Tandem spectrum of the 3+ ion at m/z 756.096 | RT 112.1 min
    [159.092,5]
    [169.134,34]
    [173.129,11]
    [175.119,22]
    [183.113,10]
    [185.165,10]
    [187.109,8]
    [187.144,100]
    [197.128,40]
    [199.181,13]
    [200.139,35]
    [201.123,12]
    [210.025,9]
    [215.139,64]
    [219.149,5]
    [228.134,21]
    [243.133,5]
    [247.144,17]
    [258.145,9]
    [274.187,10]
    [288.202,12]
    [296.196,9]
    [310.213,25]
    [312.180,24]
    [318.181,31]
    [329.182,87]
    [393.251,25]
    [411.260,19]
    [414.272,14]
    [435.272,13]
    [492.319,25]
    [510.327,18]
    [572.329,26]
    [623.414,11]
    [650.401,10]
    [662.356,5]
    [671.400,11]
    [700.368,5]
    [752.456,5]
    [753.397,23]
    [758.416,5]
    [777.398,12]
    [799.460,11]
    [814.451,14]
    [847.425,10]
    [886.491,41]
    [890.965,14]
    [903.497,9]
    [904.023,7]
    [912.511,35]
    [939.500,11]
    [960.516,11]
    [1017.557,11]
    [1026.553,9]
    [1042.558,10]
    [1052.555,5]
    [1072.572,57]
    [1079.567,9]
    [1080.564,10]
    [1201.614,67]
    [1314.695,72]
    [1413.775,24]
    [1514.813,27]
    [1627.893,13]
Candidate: TLNIPVLTVIEWSQVHFLR via the M+1 peak
How sure: strong, 90%
Runners-up: none
Mods: none
Chemical formula: C107H169N27O27
Calculated mass: 2264.2681 Da
Share of listed intensity explained: 69%
Source protein: Lysosome membrane protein 2 (SCARB2, Q14108)
Location: 135-153
Order not shown by the fragments: T1-L2, P5-V6
Annotation: 175.12 y1 +R; 288.20 y2 +L; 435.27 y3 +F; 572.33 y4 +H; 671.40 y5 +V; 799.46 y6 +Q; 886.49 y7 +S; 1072.57 y8 +W; 1201.61 y9 +E; 1314.70 y10 +I; 1413.78 y11 +V; 1514.81 y12 +T; 1627.89 y13 +L; 814.45 y13^2+; 912.51 y15^2+ +PV; 215.14 b2 +TL; 329.18 b3 +N; 1017.56 y17-17^2+; 197.13 b2-18; 187.14 a2; 173.13 internal TV-28; 183.11 internal TV-18; 200.14 internal LN-28; 201.12 internal TV; 228.13 internal LN; 243.13 internal IE; 310.21 internal IPV; 411.26 internal PVLT; 510.33 internal PVLTV; 623.41 internal PVLTVI; 159.09 imm W

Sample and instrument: Organism: Homo sapiens. Conditions of this sample: material: lung tissue; clinical group: lung adenocarcinoma tumor; method: nanoLC-MS/MS, Q Exactive Plus, data-dependent, label-free. The protease here was trypsin. Precursor fragmentation: HCD.